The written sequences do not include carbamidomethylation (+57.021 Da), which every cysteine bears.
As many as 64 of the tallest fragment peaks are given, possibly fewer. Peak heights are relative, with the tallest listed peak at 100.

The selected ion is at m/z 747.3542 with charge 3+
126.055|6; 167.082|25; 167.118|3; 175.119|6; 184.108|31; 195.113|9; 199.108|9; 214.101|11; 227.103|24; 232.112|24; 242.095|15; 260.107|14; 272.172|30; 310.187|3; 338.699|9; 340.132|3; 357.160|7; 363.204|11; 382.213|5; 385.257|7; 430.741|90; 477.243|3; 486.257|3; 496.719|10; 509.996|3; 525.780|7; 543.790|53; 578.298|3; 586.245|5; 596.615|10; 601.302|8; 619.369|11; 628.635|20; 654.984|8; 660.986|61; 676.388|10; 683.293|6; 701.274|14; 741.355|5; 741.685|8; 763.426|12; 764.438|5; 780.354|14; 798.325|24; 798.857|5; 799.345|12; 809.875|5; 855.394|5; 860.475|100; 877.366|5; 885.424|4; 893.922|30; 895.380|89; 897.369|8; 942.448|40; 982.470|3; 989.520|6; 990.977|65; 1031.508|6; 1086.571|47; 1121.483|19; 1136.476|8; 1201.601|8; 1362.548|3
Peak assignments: y1 = 175.12, y2 = 272.17, y3 = 385.26, y5 = 619.37, y5^2+ = 310.19, y6 = 676.39, y6^2+ = 338.70, y7 = 763.43, y7^2+ = 382.21, y8 = 860.48, y8^2+ = 430.74, y9 = 989.52, y10 = 1086.57, y10^2+ = 543.79, y11 = 1201.60, y11^2+ = 601.30, y16^2+ = 809.88, y18^2+ = 893.92, y19^2+ = 942.45, y19^3+ = 628.64, y20^2+ = 990.98, y20^3+ = 660.99, b2 = 260.11, b3 = 357.16, y9-18^2+ = 486.26, y20-17^2+ = 982.47, b2-18 = 242.10, b3-17 = 340.13, b12-18 = 1136.48, a2 = 232.11, precursor-18^3+ = 741.36, internal PP-28 = 167.12, internal PP = 195.11, internal PE-28 = 199.11, internal PE = 227.10, internal PPPA = 363.20, internal PPPAGG = 477.24, precursor-18^3+ isotope = 741.69
Best match: QMPPPAGGTSDDPEPSGPHLPR (confidence 99%)
Protein: Epithelial sodium channel subunit delta (SCNN1D, P51172)
Location: 754-775
Protein's organism: Homo sapiens
Order not fixed by the main ion series: Q1-M2, P5-A6, G7-D11, P18-H19

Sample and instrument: In terms of species, the sample is from Homo sapiens. Fragmentation mode: HCD.